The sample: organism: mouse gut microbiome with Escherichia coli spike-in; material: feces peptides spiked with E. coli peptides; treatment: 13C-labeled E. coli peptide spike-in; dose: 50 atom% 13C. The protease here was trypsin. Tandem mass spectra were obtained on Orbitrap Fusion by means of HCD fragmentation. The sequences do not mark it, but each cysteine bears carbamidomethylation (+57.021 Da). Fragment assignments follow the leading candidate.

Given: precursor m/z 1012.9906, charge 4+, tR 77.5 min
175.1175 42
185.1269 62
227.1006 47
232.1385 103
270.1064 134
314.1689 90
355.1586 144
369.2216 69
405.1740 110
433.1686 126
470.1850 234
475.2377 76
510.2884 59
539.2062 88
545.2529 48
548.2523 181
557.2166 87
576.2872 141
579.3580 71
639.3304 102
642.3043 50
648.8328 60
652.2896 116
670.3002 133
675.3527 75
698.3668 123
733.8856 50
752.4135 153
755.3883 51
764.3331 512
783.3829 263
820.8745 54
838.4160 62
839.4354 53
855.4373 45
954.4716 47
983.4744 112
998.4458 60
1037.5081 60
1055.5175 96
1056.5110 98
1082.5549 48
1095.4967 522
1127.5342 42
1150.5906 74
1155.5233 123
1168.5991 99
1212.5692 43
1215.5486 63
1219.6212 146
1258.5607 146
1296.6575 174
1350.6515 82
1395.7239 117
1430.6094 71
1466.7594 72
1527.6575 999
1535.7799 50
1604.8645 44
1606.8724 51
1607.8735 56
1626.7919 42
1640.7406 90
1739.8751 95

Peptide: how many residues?
Number of residues: 36.

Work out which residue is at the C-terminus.
Residue: arginine (R).

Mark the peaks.
y1 = 175.1175, b2 = 185.1269, int EP = 227.1006, y2 = 232.1385, int PGD = 270.1064, b3 = 314.1689, int PEQ = 355.1586, int PGDY = 433.1686, int PEQD = 470.1850, y4 = 475.2377, b5 = 510.2884, y9^2 = 548.2523, int PEQDS = 557.2166, y5 = 576.2872, b6 = 639.3304, int PEQDSL = 670.3002, y6 = 675.3527, b7 = 752.4135, y13^2 = 764.3331, y14^2 = 820.8745, y7 = 838.4160, b9 = 954.4716, y8 = 998.4458, b10-H2O = 1037.5081, b10 = 1055.5175, y9 = 1095.4967, b11-H2O = 1150.5906, y20^2 = 1155.5233, b11 = 1168.5991, y10 = 1258.5607, b12 = 1296.6575, b13 = 1395.7239, y12 = 1430.6094, b14 = 1466.7594, y13 = 1527.6575, b15 = 1626.7919, y14 = 1640.7406, b16 = 1739.8751

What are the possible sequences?
LAEPVELSDTIQVACIPEQDSLLPGDYPCYVTGWGR (very strong)

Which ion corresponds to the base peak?
It is y13 at m/z 1527.6575: the last 13 residues (PGDYPCYVTGWGR), charge 1+.

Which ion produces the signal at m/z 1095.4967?
At m/z 1095.4967 the ion is y9, which denotes the last 9 residues (PCYVTGWGR), charge 1+.

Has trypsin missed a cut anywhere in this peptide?
Count: 0.